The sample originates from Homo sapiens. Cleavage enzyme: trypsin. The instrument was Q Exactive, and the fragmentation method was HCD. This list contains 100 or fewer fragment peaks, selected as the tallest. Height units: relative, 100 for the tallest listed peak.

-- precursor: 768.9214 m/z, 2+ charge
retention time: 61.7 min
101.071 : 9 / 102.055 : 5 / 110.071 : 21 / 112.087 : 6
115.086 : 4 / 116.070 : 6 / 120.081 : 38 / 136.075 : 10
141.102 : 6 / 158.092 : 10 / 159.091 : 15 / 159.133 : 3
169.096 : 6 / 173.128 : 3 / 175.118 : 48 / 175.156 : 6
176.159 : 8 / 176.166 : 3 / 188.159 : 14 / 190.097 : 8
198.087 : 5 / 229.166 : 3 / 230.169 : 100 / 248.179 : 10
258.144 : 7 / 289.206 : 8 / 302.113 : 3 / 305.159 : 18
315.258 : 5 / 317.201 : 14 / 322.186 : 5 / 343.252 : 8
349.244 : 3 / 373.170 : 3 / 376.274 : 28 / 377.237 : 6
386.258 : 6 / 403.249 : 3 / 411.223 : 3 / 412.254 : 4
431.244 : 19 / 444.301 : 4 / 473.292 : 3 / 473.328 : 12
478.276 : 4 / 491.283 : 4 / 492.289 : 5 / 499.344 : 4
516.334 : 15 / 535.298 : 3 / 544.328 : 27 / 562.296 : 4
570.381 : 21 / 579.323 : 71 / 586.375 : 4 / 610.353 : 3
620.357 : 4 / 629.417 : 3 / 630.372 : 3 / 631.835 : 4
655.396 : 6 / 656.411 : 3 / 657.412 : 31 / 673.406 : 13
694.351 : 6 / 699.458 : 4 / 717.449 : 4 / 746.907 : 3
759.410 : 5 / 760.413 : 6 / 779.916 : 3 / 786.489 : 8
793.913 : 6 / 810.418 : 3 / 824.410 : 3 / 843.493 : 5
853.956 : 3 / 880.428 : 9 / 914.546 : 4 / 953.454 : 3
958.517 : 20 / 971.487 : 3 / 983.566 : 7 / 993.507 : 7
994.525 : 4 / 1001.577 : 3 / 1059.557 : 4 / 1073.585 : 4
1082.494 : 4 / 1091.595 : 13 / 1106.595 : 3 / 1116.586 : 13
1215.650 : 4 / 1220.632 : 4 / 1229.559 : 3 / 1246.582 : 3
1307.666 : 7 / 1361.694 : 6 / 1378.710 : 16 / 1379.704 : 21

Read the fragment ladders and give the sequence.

The precursor at m/z 768.9214, charge 2+, has a neutral mass of 1535.828 Da.

y series, reading in from the C-terminus, initial value water plus a proton (19.018):
y1 175.118: +156.100 = R
y2 322.186: +147.068 = F
y ion 478.276: +156.090 = possibly R, or G + V (order not shown)
y ion 579.323: +101.047 = T
y ion 694.351: +115.028 = D
y ion 880.428: +186.077 = W
y ion 993.507: +113.079 = L/I
y ion 1106.595: +113.088 = L/I
y ion 1220.632: +114.037 = N
MH+ exceeds the last y ion by 316.20, corresponding to S with the terminal +229.16

The b-ion series, read from the N-terminus, with a start of 1.007 (one proton):
b1 317.201: +316.194 = S with the terminal +229.16
b2 431.244: +114.043 = N
b3 544.328: +113.084 = L/I
b4 657.412: +113.084 = L/I
b5 843.493: +186.081 = W
b6 958.517: +115.024 = D
b7 1059.557: +101.040 = T
b8 1116.586: +57.029 = G
b9 1215.650: +99.064 = V
From the final b ion to the full peptide (MH+, water subtracted): 303.17 = possibly F + R (order not shown)

Matched to [TMT6plex]-SNLLWDTGVFR, 1535.830 Da calc. The mass differences alone cannot distinguish L from I.

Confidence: 0.99
Peak identities: 175.12: y1; 322.19: y2; 478.28: y4; 579.32: y5; 694.35: y6; 880.43: y7; 993.51: y8; 1106.60: y9; 1220.63: y10; 317.20: b1; 431.24: b2; 544.33: b3; 657.41: b4; 843.49: b5; 958.52: b6; 1059.56: b7; 1116.59: b8; 1215.65: b9; 158.09: y1-17; 305.16: y2-17; 562.30: y5-17; 289.21: a1; 403.25: a2; 516.33: a3; 629.42: a4; 760.41: parent-17(2+); 258.14: TGV internal; 302.11: WD internal; 373.17: DTGV internal; 112.09: immonium R-17; 120.08: immonium F; 159.09: immonium W; 230.17: tag ion